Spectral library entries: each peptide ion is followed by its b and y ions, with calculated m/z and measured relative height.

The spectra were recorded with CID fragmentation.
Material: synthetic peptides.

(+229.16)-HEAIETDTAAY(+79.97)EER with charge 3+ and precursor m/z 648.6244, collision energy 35
217.106 3 y3++
248.639 8 b2++
284.158 8 b3++
304.162 11 y2
338.621 1 y4++
340.700 10 b4++
367.229 6 b1
374.139 8 y5++
405.221 26 b5++
409.658 10 y6++
433.204 21 y3
455.745 30 b6++
460.181 16 y7++
496.272 10 b2
513.259 83 b7++
517.695 10 y8++
563.783 92 b8++
567.309 32 b3
568.219 30 y9++
599.301 91 b9++
632.740 54 y10++
634.820 55 b10++
676.234 54 y4
680.393 26 b4
689.282 6 y11++
747.271 100 y5
756.334 30 b11++
789.322 3 y13++
809.435 26 b5
818.308 53 y6
820.856 17 b12++
885.377 25 b13++
910.483 7 b6
919.356 29 y7
1025.510 10 b7
1034.383 13 y8
1126.558 3 b8
1135.430 8 y9
1197.595 1 b9
1264.473 1 y10

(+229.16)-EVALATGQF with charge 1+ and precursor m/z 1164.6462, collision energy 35
359.213 5 b1
458.281 12 b2
529.318 19 b3
642.402 31 b4
707.372 2 y7
713.440 39 b5
806.441 6 y8
814.487 21 b6
871.509 19 b7
999.567 100 b8

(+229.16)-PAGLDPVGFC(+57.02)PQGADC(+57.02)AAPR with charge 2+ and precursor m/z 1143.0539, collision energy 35
398.260 5 b2
455.282 7 b3
568.366 8 b4
574.277 20 y5
601.756 1 y11++
683.393 100 b5
689.304 2 y6
760.341 1 y7
780.445 2 b6
801.861 1 y15++
817.362 3 y8
879.514 8 b7
936.535 4 b8
945.421 1 y9
1042.474 10 y10
1083.604 7 b9
1202.504 7 y11
1243.634 6 b10
1349.573 3 y12
1406.594 11 y13
1468.746 2 b12
1596.804 1 b14
1602.715 77 y15
1711.831 8 b15
1717.742 3 y16
1887.848 2 y18